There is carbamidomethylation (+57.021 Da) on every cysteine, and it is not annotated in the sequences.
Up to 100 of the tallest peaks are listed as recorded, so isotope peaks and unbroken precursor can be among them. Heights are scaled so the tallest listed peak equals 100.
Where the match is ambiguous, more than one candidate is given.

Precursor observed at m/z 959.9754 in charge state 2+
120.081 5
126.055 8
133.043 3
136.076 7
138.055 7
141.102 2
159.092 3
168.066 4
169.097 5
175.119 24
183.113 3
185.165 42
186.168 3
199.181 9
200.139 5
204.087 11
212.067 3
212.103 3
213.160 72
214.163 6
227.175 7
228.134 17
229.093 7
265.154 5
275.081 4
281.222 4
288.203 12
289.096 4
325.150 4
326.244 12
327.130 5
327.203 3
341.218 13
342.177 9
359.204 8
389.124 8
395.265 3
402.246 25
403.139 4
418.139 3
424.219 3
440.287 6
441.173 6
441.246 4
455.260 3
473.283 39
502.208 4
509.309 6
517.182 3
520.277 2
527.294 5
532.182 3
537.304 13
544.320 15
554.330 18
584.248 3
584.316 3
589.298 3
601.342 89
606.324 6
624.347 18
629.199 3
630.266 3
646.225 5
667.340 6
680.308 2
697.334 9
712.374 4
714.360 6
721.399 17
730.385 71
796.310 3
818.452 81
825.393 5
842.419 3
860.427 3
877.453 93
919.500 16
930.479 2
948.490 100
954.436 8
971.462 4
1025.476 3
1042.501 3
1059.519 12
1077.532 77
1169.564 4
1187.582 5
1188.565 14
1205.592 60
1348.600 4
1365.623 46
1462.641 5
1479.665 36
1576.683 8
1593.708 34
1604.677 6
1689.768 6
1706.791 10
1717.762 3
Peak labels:
mz,ion
175.119,y1 +R
288.203,y2 +L
402.246,y3 +N
473.283,y4 +A
544.320,y5 +A
601.342,y6 +G
730.385,y7 +E
877.453,y8 +F
948.490,y9 +A
1077.532,y10 +E
1205.592,y11 +Q
1365.623,y12 +C
1479.665,y13 +N
1593.708,y14 +N
1706.791,y15 +L
213.160,b2 +VL
326.244,b3 +L
440.287,b4 +N
554.330,b5 +N
714.360,b6 +C
842.419,b7 +Q
971.462,b8 +E
1042.501,b9 +A
527.294,y5-NH3
584.316,y6-NH3
712.374,y7-H2O
860.427,y8-NH3
930.479,y9-H2O
1059.519,y10-H2O
1187.582,y11-H2O
1188.565,y11-NH3
1348.600,y12-NH3
1462.641,y13-NH3
1576.683,y14-NH3
1689.768,y15-NH3
537.304,b5-NH3
697.334,b6-NH3
825.393,b7-NH3
954.436,b8-NH3
1025.476,b9-NH3
185.165,a2
199.181,internal-LL-CO
200.139,internal-LN-CO
227.175,internal-LL
228.134,internal-LN
229.093,internal-NN
275.081,internal-NC
289.096,internal-CQ
341.218,internal-LLN
342.177,internal-LNN
389.124,internal-NNC
403.139,internal-NCQ
418.139,internal-CQE
455.260,internal-LLNN
502.208,internal-LNNC
517.182,internal-NNCQ
532.182,internal-NCQE
120.081,immonium F
133.043,immonium C(cam)
186.168,a2 13C
214.163,b2 13C
Sequence: VLLNNCQEAFEGAANLR - likely / VILNNCQEAFEGAANLR - unlikely
Precursor neutral mass: 1917.936 Da

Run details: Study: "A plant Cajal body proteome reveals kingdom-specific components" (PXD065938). The sample was taken from Nicotiana benthamiana. Recorded for this sample: material: leaf; extract: streptavidin-enriched biotinylated proteins; treatment: biotin labelling; method: Q Exactive HF, top7; pooled peak list. Protein cleavage by trypsin. Where isotope peaks gave a fragment's charge, it was converted to its singly charged m/z.